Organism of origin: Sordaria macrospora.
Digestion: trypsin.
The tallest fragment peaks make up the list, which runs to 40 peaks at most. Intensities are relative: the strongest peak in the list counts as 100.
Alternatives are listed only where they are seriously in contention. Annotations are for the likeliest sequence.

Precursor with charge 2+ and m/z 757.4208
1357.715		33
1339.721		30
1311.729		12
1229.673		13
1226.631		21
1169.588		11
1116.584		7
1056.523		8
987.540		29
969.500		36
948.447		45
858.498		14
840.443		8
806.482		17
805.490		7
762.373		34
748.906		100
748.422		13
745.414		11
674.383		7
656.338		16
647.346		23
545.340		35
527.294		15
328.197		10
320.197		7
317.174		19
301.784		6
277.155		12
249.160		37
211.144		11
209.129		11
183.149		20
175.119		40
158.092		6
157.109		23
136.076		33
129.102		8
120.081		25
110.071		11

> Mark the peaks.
{"175.119": "y1", "545.340": "y5", "674.383": "y6", "745.414": "y7", "858.498": "y8", "987.540": "y9", "1116.584": "y10", "1229.673": "y11", "1357.715": "y12", "527.294": "b4", "656.338": "b5", "840.443": "b7", "969.500": "b8", "1056.523": "b9", "1226.631": "b11", "1339.721": "b12", "157.109": "y1-H2O", "158.092": "y1-NH3", "328.197": "y3-NH3", "1311.729": "a12", "748.422": "parent-H2O²⁺", "748.906": "parent-NH3²⁺"}

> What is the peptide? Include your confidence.
RQLEEIAESLGLR
Confidence in the match: 0.99

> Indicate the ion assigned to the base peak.
The annotation at m/z 748.906 is parent-NH3²⁺, which stands for the whole peptide after loss of ammonia.

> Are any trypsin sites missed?
The missed-cleavage count is 1, with no cut after R1.

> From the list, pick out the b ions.
b4, b5, b7, b8, b9, b11 and b12.

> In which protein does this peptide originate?
Glutamate synthase [NADH] (SMACR_02431, A0A8S8ZNE8), residues 145 to 157.